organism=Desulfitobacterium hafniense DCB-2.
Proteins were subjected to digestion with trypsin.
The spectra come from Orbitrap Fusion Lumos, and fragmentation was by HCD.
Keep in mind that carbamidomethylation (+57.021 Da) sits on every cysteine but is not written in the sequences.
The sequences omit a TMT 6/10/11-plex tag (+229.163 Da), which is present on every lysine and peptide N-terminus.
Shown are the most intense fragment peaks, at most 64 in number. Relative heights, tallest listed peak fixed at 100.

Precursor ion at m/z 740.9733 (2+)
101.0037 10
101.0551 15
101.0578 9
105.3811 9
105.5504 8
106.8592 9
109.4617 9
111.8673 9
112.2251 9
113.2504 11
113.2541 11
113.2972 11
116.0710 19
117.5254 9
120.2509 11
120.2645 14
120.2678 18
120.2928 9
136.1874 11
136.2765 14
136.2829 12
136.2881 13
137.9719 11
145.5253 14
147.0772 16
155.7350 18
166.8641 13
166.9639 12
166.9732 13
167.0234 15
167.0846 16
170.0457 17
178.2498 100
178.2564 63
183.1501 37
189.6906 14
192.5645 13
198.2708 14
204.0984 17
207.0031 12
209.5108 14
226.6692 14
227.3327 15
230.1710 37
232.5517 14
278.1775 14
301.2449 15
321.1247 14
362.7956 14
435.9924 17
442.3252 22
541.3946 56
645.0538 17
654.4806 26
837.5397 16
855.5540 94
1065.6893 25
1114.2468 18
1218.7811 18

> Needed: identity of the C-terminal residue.
It is glutamine (Q).

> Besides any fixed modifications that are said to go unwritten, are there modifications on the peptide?
None to report.

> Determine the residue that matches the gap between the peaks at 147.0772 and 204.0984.
gap=57.0212; residue=glycine (G); residue mass=57.0215

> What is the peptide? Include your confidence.
VLVIGSGPIVIGQ [99%]

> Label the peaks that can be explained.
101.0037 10 ?
101.0551 15 ?
101.0578 9 ?
105.3811 9 ?
105.5504 8 ?
106.8592 9 ?
109.4617 9 ?
111.8673 9 ?
112.2251 9 ?
113.2504 11 ?
113.2541 11 ?
113.2972 11 ?
116.0710 19 ?
117.5254 9 ?
120.2509 11 ?
120.2645 14 ?
120.2678 18 ?
120.2928 9 ?
136.1874 11 ?
136.2765 14 ?
136.2829 12 ?
136.2881 13 ?
137.9719 11 ?
145.5253 14 ?
147.0772 16 y1
155.7350 18 ?
166.8641 13 ?
166.9639 12 ?
166.9732 13 ?
167.0234 15 ?
167.0846 16 ?
170.0457 17 ?
178.2498 100 ?
178.2564 63 ?
183.1501 37 ?
189.6906 14 ?
192.5645 13 ?
198.2708 14 ?
204.0984 17 y2
207.0031 12 ?
209.5108 14 ?
226.6692 14 ?
227.3327 15 ?
230.1710 37 whole tag
232.5517 14 ?
278.1775 14 ?
301.2449 15 a1
321.1247 14 ?
362.7956 14 ?
435.9924 17 ?
442.3252 22 b2
541.3946 56 b3
645.0538 17 ?
654.4806 26 b4
837.5397 16 b7-18
855.5540 94 b7
1065.6893 25 b9
1114.2468 18 ?
1218.7811 18 ?